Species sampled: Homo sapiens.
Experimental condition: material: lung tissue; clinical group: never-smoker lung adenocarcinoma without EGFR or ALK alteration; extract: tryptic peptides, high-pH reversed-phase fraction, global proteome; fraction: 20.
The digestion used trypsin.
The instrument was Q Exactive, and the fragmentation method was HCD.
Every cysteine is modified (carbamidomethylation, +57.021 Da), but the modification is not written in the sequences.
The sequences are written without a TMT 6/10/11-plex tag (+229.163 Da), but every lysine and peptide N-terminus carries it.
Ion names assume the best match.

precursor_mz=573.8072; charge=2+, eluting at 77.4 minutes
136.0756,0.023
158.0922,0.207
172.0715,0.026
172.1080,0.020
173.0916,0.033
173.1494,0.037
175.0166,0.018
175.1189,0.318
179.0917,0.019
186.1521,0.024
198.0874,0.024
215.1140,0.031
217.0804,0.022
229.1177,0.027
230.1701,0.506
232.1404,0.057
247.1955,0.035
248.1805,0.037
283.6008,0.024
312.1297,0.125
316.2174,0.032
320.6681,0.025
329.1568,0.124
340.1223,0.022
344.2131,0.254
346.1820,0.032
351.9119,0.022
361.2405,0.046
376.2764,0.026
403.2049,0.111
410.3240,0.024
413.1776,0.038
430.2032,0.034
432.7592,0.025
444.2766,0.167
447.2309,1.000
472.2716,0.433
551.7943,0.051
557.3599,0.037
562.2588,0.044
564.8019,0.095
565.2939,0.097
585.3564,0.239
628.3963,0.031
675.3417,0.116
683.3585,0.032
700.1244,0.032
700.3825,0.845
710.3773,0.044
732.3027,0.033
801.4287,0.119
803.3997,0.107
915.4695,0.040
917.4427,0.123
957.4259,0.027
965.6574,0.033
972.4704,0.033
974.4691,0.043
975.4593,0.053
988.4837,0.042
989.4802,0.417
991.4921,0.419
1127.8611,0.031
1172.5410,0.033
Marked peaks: y1 +R at 175.1189, y2 +G at 232.1404, y3 +N at 346.1820, y4 +T at 447.2309, y5 +D at 562.2588, y6 +L at 675.3417, y7 +Q at 803.3997, b1 +N at 344.2131, b2 +Q at 472.2716, b3 +L at 585.3564, b4 +D at 700.3825, b5 +T at 801.4287, b6 +N at 915.4695, y1-17 at 158.0922, y2-17 at 215.1140, y3-17 at 329.1568, y4-17 at 430.2032, b4-17 at 683.3585, a1 at 316.2174, a2 at 444.2766, a3 at 557.3599, prec-18^2+ at 564.8019, prec-17^2+ at 565.2939, int NG at 172.0715, int DT at 217.0804, int LD at 229.1177, whole tag at 230.1701
Sequence: NQLDTNGR
Conf.: near certain, 99%
Other candidates: none
Mods: only the fixed ones
Chemical formula: C43[13C]4H80N15[15N]O17
Share of listed intensity explained: 70%
Taxon: Homo sapiens
Precursor neutral mass: 1145.600 Da